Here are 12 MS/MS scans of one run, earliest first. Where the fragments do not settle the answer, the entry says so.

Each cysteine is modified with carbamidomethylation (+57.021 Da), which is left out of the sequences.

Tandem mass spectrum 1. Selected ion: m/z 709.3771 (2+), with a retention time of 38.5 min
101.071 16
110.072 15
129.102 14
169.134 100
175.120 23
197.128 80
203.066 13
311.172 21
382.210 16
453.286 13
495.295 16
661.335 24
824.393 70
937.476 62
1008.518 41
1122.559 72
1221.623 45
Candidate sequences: {"VPVNALYGAQTQ[+0.9840]R": 0.55, "VPVNALYGAQ[+0.9840]TQR": 0.40}
Measured neutral mass: 1416.740 Da
Peak labels, assuming the first: 101.071: immonium Q | 169.134: a2+ | 175.120: y1+ | 197.128: b2+ | 311.172: internal-PVN | 382.210: internal-PVNA | 495.295: internal-PVNAL | 661.335: y6+ | 824.393: y7+ | 937.476: y8+ | 1008.518: y9+ | 1122.559: y10+ | 1221.623: y11+

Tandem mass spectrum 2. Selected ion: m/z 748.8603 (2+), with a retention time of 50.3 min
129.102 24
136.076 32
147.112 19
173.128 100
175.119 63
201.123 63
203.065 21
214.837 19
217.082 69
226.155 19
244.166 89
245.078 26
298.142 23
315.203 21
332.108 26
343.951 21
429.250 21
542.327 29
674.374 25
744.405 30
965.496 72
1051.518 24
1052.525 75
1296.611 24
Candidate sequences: {"LSDESGYAMLNAPK as its M+1 isotope": 0.99}
Matched intensity: 76% | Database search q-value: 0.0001 | Measured neutral mass: 1495.706 Da (M+1 peak) | Order taken from the database: L1-S2, D3-E4, S5-Y7, A8-M9
Peak labels: 129.102: y1-H2O+ | 136.076: immonium Y | 147.112: y1+ | 173.128: a2+ | 201.123: b2+ | 203.065: internal-SD | 217.082: internal-ES | 226.155: y2-H2O+ | 244.166: y2+ | 245.078: internal-DE | 298.142: b3-H2O+ | 315.203: y3+ | 332.108: internal-SDE | 429.250: y4+ | 542.327: y5+ | 744.405: y7+ | 1051.518: y10+ | 1052.525: y10+ 13C

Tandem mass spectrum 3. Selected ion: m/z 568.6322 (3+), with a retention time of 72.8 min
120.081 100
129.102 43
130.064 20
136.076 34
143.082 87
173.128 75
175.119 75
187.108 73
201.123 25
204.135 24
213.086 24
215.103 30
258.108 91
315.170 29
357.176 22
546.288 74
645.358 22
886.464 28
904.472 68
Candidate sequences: {"AADVLETVTGTVDVQGK as its M+1 isotope": 0.90}
Matched intensity: 73% | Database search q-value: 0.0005 | Measured neutral mass: 1702.875 Da (M+1 peak) | Order taken from the database: L5-V8, T9-T11, D13-Q15, G16-K17
Peak labels: 129.102: y1-H2O+ | 143.082: b2+ | 173.128: internal-TV-CO | 187.108: y2-NH3+ | 201.123: internal-TV | 204.135: y2+ | 215.103: internal-DV | 258.108: b3+ | 315.170: y3-NH3+ | 357.176: b4+ | 546.288: y5+ | 645.358: y6+ | 886.464: y9-H2O+ | 904.472: y9+

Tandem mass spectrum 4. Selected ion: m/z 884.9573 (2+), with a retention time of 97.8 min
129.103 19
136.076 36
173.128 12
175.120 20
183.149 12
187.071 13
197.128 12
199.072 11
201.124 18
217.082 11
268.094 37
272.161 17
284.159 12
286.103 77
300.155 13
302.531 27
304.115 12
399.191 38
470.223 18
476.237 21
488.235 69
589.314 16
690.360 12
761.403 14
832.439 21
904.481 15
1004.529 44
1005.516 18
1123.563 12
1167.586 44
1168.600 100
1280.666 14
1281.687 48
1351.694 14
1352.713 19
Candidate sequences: {"DTSLAIYTAAATIAEEK as its M+1 isotope": 0.99}
Matched intensity: 71% | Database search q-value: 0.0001 | Measured neutral mass: 1767.900 Da (M+1 peak) | Order taken from the database: D1-T2, T8-A9, A14-K17
Peak labels: 129.103: y1-H2O+ | 136.076: immonium Y | 173.128: internal-SL-CO | 199.072: b2-H2O+ | 201.124: internal-SL | 217.082: b2+ | 272.161: internal-SLA | 286.103: b3-H2O+ | 304.115: b3+ | 399.191: b4-H2O+ | 470.223: b5-H2O+ | 476.237: y4+ | 488.235: b5+ | 589.314: y5+ | 690.360: y6+ | 761.403: y7+ | 832.439: y8+ | 1004.529: y10+ | 1167.586: y11+ | 1168.600: y11+ 13C | 1280.666: y12+ | 1351.694: y13+

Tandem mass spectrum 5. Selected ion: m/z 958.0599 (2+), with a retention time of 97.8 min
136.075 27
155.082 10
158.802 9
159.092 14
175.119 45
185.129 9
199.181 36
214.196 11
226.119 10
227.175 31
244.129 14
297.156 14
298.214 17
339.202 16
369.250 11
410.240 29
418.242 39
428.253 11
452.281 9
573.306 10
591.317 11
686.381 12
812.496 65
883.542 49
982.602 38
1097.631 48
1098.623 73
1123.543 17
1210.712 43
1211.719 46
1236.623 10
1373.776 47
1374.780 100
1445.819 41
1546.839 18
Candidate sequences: {"ILAATAYLDVAPTVVAVAR as its M+1 isotope": 0.99}
Matched intensity: 66% | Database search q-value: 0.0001 | Measured neutral mass: 1914.105 Da (M+1 peak) | Order taken from the database: T5-A6, P12-A18
Peak labels: 136.075: immonium Y | 175.119: y1+ | 185.129: internal-LA | 199.181: a2+ | 226.119: internal-AAT-H2O | 227.175: b2+ | 244.129: internal-AAT | 298.214: b3+ | 369.250: b4+ | 452.281: b5-H2O+ | 686.381: b7-H2O+ | 812.496: y8+ | 883.542: y9+ | 982.602: y10+ | 1097.631: y11+ | 1210.712: y12+ | 1211.719: y12+ 13C | 1373.776: y13+ | 1374.780: y13+ 13C

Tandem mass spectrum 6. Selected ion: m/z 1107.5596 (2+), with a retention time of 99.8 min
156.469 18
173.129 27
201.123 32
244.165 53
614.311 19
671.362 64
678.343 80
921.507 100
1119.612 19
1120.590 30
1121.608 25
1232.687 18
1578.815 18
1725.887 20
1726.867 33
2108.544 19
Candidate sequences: {"TVMGVFDETLFTTVPHVYR as its M+2 isotope": 0.60, "something else": 0.40}
Measured neutral mass: 2213.105 Da (M+2 peak)
Peak labels: 173.129: a2+ | 201.123: b2+ | 671.362: y5+ | 1119.612: y9+ | 1232.687: y10+

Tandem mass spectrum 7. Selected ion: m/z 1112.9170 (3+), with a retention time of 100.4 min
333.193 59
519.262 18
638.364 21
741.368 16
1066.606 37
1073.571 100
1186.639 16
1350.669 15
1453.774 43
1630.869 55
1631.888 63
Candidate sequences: {"RGVPIDIVTDQTSAHDPLAYLPLGTSVADWK as its M+1 isotope": 0.90}
Matched intensity: 79% | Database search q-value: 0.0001 | Measured neutral mass: 3335.729 Da (M+1 peak) | Order taken from the database: R1-D6, I7-D10, Q11-A14, H15-D16, P17-Y20, P22-V27, A28-D29, W30-K31
Peak labels: 333.193: y2+ | 519.262: y4+ | 638.364: b6+ | 1066.606: b10+ | 1073.571: y10+ | 1186.639: y11+ | 1453.774: b14+ | 1630.869: y15+

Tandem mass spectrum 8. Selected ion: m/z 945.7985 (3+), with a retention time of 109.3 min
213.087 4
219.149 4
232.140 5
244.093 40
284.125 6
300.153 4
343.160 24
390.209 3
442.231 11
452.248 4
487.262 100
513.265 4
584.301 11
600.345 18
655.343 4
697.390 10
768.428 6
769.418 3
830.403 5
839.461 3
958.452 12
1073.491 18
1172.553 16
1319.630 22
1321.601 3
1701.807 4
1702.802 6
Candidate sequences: {"DQVVAALAADYPDAVFVDQDEIPGTGR as its M+3 isotope": 0.90}
Matched intensity: 70% | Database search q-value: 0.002 | Measured neutral mass: 2834.374 Da (M+3 peak) | Order taken from the database: D1-Q2, D10-E21, G24-T25, G26-R27
Peak labels: 213.087: internal-PD | 232.140: y2+ | 244.093: b2+ | 284.125: internal-PDA | 343.160: b3+ | 390.209: y4+ | 442.231: b4+ | 487.262: y5+ | 513.265: b5+ | 584.301: b6+ | 600.345: y6+ | 697.390: b7+ | 768.428: b8+ | 839.461: b9+

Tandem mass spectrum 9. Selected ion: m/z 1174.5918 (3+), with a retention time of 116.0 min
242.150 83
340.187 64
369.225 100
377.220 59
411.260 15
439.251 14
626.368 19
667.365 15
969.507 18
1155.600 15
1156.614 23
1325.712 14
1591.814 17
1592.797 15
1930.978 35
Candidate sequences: {"ALGYPEIVIDGAEFDPQ[+0.9840]LHEAVSVVEDASVPPR as its M+1 isotope": 0.60, "ALGYPEIVIDGAEFDPQLHEAVSVVEDASVPPR as its M+2 isotope": 0.30}
Measured neutral mass: 3520.754 Da (M+1 peak)
Peak labels, assuming the first: 242.150: b3+ | 340.187: internal-PEI | 369.225: y3+ | 626.368: y6+ | 667.365: internal-PEIVID | 969.507: y9+ | 1155.600: y11+ | 1156.614: y11+ 13C | 1325.712: y13+ | 1591.814: y15+ | 1930.978: y18+

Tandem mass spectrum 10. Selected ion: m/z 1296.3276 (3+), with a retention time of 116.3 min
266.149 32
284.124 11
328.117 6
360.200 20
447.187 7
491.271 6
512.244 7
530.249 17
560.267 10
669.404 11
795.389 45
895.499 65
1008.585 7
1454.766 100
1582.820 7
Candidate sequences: {"AIETDPPAPGATEQVQQLEDVLQPGEYLPEPLVGQR as its M+2 isotope": 0.55, "something else": 0.45}
Measured neutral mass: 3885.961 Da (M+2 peak)
Peak labels: 266.149: internal-PPA | 284.124: internal-PGE | 360.200: y3+ | 447.187: internal-PGEY | 530.249: b5+ | 669.404: y6+ | 795.389: b8+ | 895.499: y8+ | 1008.585: y9+ | 1454.766: y13+ | 1582.820: y14+

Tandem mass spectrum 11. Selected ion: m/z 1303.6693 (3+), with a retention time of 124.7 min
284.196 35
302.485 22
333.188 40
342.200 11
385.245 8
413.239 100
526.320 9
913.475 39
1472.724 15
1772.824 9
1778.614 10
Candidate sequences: {"AIVEIPLDGSAAEDASAITVIVQGDGFFAHPALSPDGTR as its M+1 isotope": 0.55, "AIVEIPVDGSAAEDASALTVIVQGEGFFAHPALSPDGTR as its M+1 isotope": 0.05, "something else": 0.40}
Measured neutral mass: 3907.986 Da (M+1 peak)
Peak labels, assuming the first: 284.196: b3+ | 333.188: y3+ | 342.200: internal-IVE | 385.245: a4+ | 413.239: b4+ | 526.320: b5+ | 913.475: y9+ | 1472.724: y14+ | 1772.824: y17+

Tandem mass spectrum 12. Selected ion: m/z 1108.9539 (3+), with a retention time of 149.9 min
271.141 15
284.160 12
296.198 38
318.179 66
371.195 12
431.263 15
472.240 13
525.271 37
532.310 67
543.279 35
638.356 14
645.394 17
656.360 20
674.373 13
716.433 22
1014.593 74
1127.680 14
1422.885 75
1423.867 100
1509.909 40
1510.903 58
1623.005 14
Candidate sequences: {"TVSTTAIDPTVAAGAAQFLSPVVLGLQALTINGK": 0.90}
Matched intensity: 80% | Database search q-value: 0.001 | Measured neutral mass: 3323.840 Da | Order taken from the database: T1-I7, D8-F18, P21-V23, G25-Q27, N32-K34
Peak labels: 271.141: internal-AAQ | 284.160: internal-SPV | 296.198: internal-PVV | 318.179: y3+ | 371.195: b4-H2O+ | 431.263: y4+ | 472.240: b5-H2O+ | 532.310: y5+ | 543.279: b6-H2O+ | 645.394: y6+ | 656.360: b7-H2O+ | 674.373: b7+ | 716.433: y7+ | 1014.593: y10+ | 1127.680: y11+ | 1422.885: y14+ | 1509.909: y15+ | 1510.903: y15+ 13C | 1623.005: y16+

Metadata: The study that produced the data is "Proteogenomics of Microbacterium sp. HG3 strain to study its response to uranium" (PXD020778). Species of origin: Microbacterium sp. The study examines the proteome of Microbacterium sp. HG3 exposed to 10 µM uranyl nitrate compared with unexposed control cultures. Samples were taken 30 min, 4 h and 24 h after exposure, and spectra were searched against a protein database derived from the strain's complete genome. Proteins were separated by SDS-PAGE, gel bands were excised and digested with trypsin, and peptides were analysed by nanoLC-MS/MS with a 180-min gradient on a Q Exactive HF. The proteins underwent trypsin digestion. Instrument = Q Exactive HF.